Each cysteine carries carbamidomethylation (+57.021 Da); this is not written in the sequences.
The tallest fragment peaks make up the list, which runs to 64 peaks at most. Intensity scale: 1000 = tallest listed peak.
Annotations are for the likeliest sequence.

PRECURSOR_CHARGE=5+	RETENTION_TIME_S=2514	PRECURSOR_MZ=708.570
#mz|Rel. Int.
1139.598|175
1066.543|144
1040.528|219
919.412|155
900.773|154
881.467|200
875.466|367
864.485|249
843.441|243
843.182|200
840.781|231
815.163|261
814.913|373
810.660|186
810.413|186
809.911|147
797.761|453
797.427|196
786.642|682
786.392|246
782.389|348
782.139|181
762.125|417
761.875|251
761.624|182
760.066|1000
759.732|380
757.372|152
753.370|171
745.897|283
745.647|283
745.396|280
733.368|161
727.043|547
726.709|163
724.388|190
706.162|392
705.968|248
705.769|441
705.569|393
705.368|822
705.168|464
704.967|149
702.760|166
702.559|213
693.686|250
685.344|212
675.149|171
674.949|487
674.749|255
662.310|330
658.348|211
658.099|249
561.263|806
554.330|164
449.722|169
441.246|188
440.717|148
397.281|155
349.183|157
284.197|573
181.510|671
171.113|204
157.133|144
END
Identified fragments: 349.183 [y3]; 561.263 [y5]; 662.310 [y6]; 449.722 [y8++]; 753.370 [y13++]; 809.911 [y14++]; 171.113 [b2]; 284.197 [b3]; 397.281 [b4]; 724.388 [b20+++]; 440.717 [y8-H2O++]; 704.967 [precursor-H2O^5]; 705.168 [precursor-NH3^5]; 705.368 [precursor-NH3^5 isotope]; 705.569 [precursor-NH3^5 2nd isotope]; 705.769 [precursor-NH3^5 3rd isotope]; 810.413 [y14++ isotope]
Sequence: GLLLVDTKYEFGKDANGVIHIIDEVHTPDSSR [high]
PTMs: none
Elemental formula: C157H248N42O51
Calculated monoisotopic mass: 3537.8104 Da
Source protein: Phosphoribosylaminoimidazole-succinocarboxamide synthase, chloroplastic (CHLRE_03g202113v5, A8JBQ5)
Protein positions: 249-280
Observed mass: 3537.814 Da
Order not shown by the fragments: G1-L2, V5-V18, I21-E24, V25-H26, P28-D29, S30-R32

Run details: organism=Chlamydomonas reinhardtii. Recorded for this sample: strain: CC-4422 (dhc1b-3, mt+); genotype: dhc1b-3 temperature-sensitive dynein-2 heavy chain mutant; material: cilia; treatment: 34 °C for 10 hours, in situ DSSO cross-linking; medium: Tris-acetate-phosphate (TAP); extract: DSSO cross-linked peptides, size exclusion chromatography fraction; fraction: SEC A4. Proteolysis: trypsin. Instrument | Orbitrap Eclipse.